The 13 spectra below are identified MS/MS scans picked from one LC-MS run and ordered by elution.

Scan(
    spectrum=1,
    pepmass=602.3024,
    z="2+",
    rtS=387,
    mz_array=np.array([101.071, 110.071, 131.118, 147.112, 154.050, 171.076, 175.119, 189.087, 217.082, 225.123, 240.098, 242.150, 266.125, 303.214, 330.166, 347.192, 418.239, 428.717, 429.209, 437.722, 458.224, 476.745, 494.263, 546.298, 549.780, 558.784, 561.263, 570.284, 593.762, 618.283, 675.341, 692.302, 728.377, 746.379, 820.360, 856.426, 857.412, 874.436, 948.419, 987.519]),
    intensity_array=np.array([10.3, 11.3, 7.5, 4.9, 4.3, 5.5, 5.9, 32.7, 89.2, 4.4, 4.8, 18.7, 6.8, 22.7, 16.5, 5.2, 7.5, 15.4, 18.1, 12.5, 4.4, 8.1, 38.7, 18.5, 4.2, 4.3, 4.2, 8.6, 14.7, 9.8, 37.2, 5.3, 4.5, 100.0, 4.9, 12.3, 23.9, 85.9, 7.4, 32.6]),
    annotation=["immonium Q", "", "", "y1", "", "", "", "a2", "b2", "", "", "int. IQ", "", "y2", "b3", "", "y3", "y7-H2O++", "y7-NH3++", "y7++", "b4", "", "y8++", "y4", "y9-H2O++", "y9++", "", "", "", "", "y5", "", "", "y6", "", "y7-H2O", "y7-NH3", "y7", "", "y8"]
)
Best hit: SEIQAEQDRK
Estimated confidence: 99%
Matched intensity: 83%; Organism: Homo sapiens; Order not fixed by the main ion series: none

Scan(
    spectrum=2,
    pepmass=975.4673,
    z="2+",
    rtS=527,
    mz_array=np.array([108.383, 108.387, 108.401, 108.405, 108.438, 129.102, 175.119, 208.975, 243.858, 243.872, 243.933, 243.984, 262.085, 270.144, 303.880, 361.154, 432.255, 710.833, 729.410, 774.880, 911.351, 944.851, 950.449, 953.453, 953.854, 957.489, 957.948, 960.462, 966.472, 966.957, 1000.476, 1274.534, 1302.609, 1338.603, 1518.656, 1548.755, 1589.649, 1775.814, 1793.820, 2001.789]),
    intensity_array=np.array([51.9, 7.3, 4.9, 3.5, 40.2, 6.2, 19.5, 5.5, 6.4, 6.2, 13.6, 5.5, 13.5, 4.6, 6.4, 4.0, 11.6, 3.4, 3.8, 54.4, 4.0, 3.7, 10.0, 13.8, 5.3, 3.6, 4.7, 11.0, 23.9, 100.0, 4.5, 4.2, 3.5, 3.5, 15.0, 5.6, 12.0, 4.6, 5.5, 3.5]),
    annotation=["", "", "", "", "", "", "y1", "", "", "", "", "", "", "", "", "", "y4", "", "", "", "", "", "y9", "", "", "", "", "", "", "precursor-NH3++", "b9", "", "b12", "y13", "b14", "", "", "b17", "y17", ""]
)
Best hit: RQQQAATSESSQSEASVR
Estimated confidence: 90%
Matched intensity: 35%; Organism: Homo sapiens; Order not fixed by the main ion series: Q2-A5, A6-E9, S10-Q12, S13-E14, A15-V17

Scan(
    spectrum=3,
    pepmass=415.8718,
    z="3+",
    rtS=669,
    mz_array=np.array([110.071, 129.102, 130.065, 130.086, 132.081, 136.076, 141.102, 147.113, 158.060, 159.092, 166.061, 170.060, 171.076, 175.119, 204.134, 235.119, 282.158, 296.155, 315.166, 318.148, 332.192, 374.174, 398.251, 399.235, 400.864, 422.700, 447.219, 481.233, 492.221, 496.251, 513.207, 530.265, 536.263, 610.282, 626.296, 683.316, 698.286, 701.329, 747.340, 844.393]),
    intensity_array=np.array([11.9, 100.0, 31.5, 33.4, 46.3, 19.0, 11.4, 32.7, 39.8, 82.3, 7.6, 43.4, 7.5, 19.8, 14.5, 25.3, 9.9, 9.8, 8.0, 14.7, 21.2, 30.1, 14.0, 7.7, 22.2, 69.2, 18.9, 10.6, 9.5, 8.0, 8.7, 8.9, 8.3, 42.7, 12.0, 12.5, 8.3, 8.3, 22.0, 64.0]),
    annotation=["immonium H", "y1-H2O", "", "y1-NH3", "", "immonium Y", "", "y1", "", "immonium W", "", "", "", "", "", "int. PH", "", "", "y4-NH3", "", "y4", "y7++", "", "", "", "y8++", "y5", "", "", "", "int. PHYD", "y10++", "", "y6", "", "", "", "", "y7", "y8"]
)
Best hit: WSKPHYDGGAK
Estimated confidence: 99%
Matched intensity: 61%; Organism: Homo sapiens; Order not fixed by the main ion series: S2-K3, G8-A10

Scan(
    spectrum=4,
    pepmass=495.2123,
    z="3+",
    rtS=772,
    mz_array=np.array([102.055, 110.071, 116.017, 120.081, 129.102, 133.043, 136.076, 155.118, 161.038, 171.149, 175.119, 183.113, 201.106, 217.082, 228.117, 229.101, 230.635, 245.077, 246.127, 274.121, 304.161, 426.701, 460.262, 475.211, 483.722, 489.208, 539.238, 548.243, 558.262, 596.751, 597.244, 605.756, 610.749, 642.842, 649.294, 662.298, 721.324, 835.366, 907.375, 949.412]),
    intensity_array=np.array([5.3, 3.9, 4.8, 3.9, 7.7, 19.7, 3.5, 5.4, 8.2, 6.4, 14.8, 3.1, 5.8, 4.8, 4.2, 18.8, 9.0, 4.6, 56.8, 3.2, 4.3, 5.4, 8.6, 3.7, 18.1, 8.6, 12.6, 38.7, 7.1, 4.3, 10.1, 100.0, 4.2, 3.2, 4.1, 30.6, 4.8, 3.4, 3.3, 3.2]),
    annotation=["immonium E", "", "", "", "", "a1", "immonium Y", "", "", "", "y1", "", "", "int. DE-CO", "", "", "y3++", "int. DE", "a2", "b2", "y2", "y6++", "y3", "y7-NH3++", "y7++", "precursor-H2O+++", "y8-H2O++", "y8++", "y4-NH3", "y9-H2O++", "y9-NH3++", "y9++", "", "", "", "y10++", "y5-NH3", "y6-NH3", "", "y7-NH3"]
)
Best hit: C(cam)LDENNYDRER
Estimated confidence: 99%
Matched intensity: 82%; Organism: Homo sapiens; Order not fixed by the main ion series: N6-D8

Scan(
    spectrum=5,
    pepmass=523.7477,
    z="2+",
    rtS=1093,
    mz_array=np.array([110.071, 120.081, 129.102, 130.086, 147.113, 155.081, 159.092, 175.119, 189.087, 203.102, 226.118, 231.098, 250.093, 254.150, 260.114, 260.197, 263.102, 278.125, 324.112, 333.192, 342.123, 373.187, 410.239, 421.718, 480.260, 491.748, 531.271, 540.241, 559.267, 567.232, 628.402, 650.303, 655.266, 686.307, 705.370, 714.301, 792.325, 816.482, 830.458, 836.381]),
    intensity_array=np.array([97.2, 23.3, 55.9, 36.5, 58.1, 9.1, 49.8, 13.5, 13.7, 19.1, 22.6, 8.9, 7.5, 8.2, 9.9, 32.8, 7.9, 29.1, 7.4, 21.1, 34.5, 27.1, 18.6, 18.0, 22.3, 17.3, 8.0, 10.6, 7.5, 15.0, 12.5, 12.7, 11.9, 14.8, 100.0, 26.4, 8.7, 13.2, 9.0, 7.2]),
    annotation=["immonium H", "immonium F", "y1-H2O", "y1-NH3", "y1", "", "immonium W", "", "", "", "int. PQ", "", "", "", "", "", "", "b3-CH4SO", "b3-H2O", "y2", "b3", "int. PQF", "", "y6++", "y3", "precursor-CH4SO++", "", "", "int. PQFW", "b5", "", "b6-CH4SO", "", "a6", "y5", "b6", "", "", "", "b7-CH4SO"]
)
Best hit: M(ox)GHPQFWK
Estimated confidence: 99%
Matched intensity: 76%; Organism: Homo sapiens; Order not fixed by the main ion series: M1-G2, P4-Q5

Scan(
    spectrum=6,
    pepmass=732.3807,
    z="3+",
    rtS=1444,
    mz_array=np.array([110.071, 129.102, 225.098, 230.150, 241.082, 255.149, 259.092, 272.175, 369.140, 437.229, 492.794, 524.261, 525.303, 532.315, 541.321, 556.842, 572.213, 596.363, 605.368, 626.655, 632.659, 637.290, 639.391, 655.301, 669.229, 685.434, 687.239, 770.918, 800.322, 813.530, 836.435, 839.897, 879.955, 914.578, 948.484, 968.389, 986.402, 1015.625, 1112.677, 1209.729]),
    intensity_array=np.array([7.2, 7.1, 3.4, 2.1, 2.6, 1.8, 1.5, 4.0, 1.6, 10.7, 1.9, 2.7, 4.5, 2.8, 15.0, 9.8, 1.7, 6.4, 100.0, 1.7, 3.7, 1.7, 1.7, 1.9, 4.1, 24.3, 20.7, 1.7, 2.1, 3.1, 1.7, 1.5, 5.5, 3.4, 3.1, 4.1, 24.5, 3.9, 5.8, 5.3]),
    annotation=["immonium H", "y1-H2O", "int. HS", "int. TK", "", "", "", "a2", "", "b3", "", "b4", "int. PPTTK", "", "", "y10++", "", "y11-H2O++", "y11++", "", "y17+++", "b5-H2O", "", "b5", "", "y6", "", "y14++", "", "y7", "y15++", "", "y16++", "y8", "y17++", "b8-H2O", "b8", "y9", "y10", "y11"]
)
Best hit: WLHSMTDDPPTTKPLTARK
Estimated confidence: 99%
Matched intensity: 81%; Organism: Homo sapiens; Order not fixed by the main ion series: W1-L2, T6-D8, P14-K19

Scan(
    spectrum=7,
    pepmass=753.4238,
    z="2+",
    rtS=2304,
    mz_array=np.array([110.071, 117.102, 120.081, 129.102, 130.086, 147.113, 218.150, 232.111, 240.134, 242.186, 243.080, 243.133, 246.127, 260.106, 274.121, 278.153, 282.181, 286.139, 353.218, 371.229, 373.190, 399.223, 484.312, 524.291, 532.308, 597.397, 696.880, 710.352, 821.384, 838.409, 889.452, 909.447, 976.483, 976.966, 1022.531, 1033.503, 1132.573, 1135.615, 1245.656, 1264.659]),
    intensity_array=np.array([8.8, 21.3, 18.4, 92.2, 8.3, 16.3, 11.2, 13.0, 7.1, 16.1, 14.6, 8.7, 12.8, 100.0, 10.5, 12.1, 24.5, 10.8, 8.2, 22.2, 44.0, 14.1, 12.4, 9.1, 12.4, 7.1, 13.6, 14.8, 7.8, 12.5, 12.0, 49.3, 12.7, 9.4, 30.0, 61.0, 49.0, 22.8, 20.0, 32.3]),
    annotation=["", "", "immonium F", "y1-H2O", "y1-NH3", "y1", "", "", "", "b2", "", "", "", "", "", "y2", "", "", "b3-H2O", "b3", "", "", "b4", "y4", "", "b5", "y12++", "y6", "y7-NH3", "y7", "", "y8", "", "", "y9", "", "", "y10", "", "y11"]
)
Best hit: IKELIAQGEFVMK
Estimated confidence: 99%
Matched intensity: 46%; Organism: Homo sapiens; Order not fixed by the main ion series: G8-E9, F10-V11
Apparently also in the isolation window: VC(cam)IVGSGNWGSAVAK (2+, m/z 752.88): y2 218.150, b2 260.106, b3 373.190, y6 532.308, y9 889.452, y10 976.483, y11 1033.503, y12 1132.573, y13 1245.656

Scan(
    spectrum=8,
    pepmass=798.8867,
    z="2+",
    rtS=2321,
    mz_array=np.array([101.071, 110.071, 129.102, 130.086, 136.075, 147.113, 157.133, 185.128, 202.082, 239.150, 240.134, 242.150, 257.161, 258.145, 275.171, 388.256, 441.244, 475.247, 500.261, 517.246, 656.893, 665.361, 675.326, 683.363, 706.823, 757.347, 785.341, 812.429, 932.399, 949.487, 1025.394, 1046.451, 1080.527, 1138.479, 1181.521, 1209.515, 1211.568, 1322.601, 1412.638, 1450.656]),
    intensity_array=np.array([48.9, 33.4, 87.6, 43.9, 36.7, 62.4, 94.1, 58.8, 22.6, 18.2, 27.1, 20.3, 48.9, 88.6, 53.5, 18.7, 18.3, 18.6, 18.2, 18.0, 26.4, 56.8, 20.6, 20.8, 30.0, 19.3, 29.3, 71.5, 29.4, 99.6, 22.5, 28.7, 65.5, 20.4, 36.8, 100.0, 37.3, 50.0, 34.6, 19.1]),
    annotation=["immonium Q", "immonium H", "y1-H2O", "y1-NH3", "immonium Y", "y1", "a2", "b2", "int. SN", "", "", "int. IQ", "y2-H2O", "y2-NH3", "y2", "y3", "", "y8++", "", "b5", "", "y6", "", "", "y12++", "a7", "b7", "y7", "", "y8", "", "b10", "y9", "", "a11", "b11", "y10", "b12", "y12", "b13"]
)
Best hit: ALSNMMHFGGYIQK
Estimated confidence: 99%
Matched intensity: 87%; Organism: Homo sapiens; Order not fixed by the main ion series: A1-L2, S3-N4

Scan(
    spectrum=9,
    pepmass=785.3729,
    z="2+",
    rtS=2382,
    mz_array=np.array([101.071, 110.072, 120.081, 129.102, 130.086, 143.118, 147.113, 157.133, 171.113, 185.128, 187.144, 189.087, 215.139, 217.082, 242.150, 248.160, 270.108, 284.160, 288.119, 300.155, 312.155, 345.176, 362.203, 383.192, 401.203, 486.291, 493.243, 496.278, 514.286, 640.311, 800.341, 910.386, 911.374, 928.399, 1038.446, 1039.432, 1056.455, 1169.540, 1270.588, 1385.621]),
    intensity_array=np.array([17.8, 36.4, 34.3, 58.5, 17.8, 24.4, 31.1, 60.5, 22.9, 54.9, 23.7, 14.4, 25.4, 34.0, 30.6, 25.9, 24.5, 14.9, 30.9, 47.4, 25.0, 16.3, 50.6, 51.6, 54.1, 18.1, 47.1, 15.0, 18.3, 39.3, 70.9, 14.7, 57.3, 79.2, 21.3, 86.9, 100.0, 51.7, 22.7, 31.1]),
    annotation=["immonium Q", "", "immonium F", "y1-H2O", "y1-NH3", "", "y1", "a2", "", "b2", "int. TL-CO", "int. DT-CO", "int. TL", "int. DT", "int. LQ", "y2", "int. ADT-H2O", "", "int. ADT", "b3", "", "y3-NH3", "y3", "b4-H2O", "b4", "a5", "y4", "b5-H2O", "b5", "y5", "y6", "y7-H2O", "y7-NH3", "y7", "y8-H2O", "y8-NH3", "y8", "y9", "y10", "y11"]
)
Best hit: LADTLQQC(cam)FMNTK
Estimated confidence: 99%
Matched intensity: 92%; Organism: Homo sapiens; Order not fixed by the main ion series: L1-A2

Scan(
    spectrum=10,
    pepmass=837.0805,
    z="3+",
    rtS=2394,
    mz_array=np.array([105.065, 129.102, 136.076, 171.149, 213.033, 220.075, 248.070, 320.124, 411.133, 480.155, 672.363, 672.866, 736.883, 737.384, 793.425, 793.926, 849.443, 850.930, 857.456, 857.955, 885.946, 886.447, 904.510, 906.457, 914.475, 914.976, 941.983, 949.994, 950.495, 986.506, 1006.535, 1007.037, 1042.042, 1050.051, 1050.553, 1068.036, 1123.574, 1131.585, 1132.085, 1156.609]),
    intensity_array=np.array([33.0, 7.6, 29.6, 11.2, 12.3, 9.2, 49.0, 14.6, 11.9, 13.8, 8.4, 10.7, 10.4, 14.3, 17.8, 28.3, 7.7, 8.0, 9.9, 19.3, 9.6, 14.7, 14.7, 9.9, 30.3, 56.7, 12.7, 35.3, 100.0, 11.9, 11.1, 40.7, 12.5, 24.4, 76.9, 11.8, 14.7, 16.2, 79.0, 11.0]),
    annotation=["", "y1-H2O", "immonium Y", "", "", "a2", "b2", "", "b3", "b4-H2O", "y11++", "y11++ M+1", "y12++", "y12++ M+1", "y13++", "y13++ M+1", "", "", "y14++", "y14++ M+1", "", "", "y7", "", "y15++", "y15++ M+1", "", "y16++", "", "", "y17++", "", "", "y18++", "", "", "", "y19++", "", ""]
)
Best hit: SC(cam)YSLANQLELNPDFSRPNRK
Estimated confidence: 99%
Matched intensity: 47%; Organism: Homo sapiens; Order not fixed by the main ion series: S1-C2, L11-D14, F15-K21

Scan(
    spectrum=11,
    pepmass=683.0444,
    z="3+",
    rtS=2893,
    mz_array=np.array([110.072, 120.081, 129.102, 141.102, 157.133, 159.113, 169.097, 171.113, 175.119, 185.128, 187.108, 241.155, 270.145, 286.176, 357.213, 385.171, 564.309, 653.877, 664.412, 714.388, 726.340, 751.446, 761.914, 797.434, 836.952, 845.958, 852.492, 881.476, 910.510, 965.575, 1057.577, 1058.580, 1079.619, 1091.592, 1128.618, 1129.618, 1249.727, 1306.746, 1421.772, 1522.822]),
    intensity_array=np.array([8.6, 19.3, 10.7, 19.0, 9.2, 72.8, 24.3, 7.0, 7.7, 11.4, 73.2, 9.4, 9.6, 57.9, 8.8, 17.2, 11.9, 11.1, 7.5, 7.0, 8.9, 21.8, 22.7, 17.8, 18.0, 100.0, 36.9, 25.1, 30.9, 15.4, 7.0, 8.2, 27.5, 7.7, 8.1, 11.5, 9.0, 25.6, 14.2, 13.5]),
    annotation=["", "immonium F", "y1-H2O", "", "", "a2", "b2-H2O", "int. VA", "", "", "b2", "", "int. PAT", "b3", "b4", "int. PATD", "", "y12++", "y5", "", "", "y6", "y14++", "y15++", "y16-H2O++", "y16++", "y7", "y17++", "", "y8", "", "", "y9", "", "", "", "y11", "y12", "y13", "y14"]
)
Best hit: SVVAPATDGGLNLTSTFLRK
Estimated confidence: 99%
Matched intensity: 80%; Organism: Homo sapiens; Order not fixed by the main ion series: S1-V2, G10-L11, T16-K20

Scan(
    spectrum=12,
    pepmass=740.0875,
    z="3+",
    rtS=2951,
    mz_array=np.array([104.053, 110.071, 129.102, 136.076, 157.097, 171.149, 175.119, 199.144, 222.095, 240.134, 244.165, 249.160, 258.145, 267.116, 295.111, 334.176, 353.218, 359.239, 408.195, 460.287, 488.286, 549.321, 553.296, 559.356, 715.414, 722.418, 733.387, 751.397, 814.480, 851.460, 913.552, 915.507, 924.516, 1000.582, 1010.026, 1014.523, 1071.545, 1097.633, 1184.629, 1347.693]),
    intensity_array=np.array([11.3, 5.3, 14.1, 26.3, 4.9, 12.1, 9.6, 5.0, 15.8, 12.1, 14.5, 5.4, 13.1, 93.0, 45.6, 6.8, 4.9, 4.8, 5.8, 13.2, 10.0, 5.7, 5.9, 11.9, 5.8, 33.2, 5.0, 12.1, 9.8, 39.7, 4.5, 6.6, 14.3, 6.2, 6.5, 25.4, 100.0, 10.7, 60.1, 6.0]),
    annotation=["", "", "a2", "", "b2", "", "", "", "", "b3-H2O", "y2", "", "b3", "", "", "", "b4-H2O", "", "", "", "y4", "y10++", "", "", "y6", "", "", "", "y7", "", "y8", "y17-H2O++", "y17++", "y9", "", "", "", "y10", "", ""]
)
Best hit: GVTLPPKETPTPSVVNLPFPK
Estimated confidence: 99%
Matched intensity: 20%; Organism: Homo sapiens; Order not fixed by the main ion series: G1-V2, P5-T11, N16-L17, P18-F19, P20-K21
Apparently also in the isolation window: MYLGYEYVTAIR (2+, m/z 739.87): y1 175.119, b2 295.111, y3 359.239, b3 408.195, y4 460.287, y5 559.356, y6 722.418, y7 851.460, y8 1014.523, y9 1071.545, y10 1184.629, y11 1347.693

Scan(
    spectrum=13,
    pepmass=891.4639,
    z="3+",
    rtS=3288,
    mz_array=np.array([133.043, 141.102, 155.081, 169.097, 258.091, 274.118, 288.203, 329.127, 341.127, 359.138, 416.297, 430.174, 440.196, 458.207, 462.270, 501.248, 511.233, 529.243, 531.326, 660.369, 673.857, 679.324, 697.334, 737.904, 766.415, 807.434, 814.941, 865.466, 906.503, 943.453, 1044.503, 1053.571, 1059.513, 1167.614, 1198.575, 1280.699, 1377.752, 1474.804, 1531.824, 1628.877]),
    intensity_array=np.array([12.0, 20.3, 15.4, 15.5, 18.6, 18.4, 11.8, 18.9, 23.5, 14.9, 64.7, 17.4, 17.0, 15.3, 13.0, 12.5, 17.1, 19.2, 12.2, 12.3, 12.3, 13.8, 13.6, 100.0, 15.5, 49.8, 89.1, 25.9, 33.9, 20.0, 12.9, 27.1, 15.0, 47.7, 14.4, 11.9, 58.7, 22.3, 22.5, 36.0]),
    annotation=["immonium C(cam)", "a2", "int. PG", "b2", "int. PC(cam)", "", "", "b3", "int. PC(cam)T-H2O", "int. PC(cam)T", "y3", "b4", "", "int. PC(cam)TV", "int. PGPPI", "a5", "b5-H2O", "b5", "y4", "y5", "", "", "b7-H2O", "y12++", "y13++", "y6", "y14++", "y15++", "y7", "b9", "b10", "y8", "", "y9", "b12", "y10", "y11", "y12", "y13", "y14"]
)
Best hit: APC(cam)TVSVLDTPGPPINFVFEDIRK
Estimated confidence: 98%
Matched intensity: 91%; Organism: Homo sapiens; Order not fixed by the main ion series: A1-P2, S6-D9, I22-K24

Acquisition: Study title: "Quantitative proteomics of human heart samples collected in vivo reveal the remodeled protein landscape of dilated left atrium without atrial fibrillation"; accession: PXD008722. Origin (species): Homo sapiens. Conditions of this sample: material: right atrium biopsy; clinical group: mitral valve regurgitation; fraction: 5. The proteins were cleaved with trypsin. Recorded with HCD fragmentation (instrument: Q Exactive).